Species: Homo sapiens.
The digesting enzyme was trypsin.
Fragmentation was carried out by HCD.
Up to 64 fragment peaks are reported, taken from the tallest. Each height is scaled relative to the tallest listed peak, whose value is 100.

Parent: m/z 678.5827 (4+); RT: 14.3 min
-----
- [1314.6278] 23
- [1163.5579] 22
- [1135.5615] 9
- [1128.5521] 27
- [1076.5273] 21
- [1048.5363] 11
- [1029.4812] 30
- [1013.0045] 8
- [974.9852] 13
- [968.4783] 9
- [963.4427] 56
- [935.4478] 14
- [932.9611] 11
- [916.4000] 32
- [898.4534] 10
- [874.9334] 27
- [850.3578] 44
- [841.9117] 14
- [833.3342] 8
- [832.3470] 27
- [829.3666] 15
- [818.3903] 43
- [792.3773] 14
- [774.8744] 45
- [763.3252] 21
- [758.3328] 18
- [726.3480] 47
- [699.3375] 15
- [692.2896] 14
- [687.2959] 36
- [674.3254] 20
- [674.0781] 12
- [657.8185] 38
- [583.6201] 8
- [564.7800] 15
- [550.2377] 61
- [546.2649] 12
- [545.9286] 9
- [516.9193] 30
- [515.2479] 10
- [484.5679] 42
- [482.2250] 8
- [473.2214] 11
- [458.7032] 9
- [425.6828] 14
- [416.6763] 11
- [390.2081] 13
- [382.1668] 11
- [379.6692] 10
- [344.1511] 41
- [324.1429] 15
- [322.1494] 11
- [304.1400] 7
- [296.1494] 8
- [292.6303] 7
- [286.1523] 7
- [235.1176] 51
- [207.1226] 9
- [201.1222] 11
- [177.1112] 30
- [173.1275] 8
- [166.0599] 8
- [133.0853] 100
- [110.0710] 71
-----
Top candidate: GRFNC[+57.0215]GASLISPHWVLSAAHC[+57.0215]QSR
Estimated confidence: 99%
Close rivals: none close
Modifications: carbamidomethylation on C5 and carbamidomethylation on C21
Monoisotopic mass: 2710.2969 Da
Explained intensity: 90%
Protein: Kallikrein-15 (KLK15, Q9H2R5)
Residues: 43-66
Order not fixed by the main ion series: G1-G6, Q22-R24
Annotated peaks: 110.07 [imm. H], 550.24 [y4], 963.44 [b9], 235.12 [PH internal], 726.35 [y12^2+], 774.87 [y13^2+], 850.36 [b8], 818.39 [y14^2+], 484.57 [y12^3+], 344.15 [y5^2+], 657.82 [y11^2+], 687.30 [y5], 916.40 [y8], 516.92 [y13^3+], 1029.48 [y9], 1128.55 [y10], 832.35 [b8-H2O], 874.93 [y15^2+], 1314.63 [y11], 1163.56 [b11], 1076.53 [b10], 763.33 [b7], 674.33 [prec-NH3^4+], 758.33 [y6], 564.78 [y10^2+], 699.34 [b13^2+], 829.37 [y7], 324.14 [HW internal], 841.91 [b15^2+], 692.29 [b6], 425.68 [b8^2+], 792.38 [b14^2+], 935.45 [a9], 390.21 [y3], 974.99 [y17^2+], 674.08 [prec-H2O^4+], 546.26 [y14^3+ M+1], 416.68 [b8-H2O^2+], 473.22 [b9-H2O^2+], 932.96 [b17-H2O^2+], 201.12 [SL internal], 382.17 [b7^2+], 322.15 [SPH internal], 1048.54 [a10], 515.25 [y9^2+], 379.67 [y6^2+], 898.45 [b16^2+], 458.70 [y8^2+], 968.48 [b18-H2O^2+], 545.93 [y14^3+], 1135.56 [a11], 207.12 [PH-CO internal], 1013.00 [b19^2+], 482.23 [b9^2+], 173.13 [SL-CO internal], 296.15 [HW-CO internal], 833.33 [b8-NH3], 583.62 [y15^3+], 304.14 [SPH-H2O internal], 286.15 [WV internal]